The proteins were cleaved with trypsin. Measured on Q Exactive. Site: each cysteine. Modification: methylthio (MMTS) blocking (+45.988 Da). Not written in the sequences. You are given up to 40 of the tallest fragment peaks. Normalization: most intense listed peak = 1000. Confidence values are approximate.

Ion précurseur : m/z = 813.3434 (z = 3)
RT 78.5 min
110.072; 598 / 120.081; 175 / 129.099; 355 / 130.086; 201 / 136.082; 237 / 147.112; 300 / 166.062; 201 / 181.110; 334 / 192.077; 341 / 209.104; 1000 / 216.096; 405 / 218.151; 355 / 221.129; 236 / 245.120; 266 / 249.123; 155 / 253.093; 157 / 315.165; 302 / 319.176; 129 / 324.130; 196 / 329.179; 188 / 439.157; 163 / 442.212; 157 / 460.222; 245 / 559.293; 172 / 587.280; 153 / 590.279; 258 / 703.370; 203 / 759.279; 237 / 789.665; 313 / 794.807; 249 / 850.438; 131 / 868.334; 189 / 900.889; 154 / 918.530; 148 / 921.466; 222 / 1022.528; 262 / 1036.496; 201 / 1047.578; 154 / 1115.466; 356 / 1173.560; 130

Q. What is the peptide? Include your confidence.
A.
1) AHDDAQSFDYDHDAFLGADEAK	99%

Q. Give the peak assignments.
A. 147.112 is y1, 218.151 is y2, 590.279 is y6, 703.370 is y7, 850.438 is y8, 921.466 is y9, 1036.496 is y10, 1173.560 is y11, 587.280 is y11++, 900.889 is y16++, 1115.466 is y20++, 789.665 is y21+++, 209.104 is b2, 324.130 is b3, 439.157 is b4, 759.279 is b13++, 794.807 is b14++, 868.334 is b15++, 130.086 is y1-NH3, 329.179 is y3-H2O, 181.110 is a2, 216.096 is int(QS), 253.093 is int(HD), 110.072 is imm(H), 120.081 is imm(F)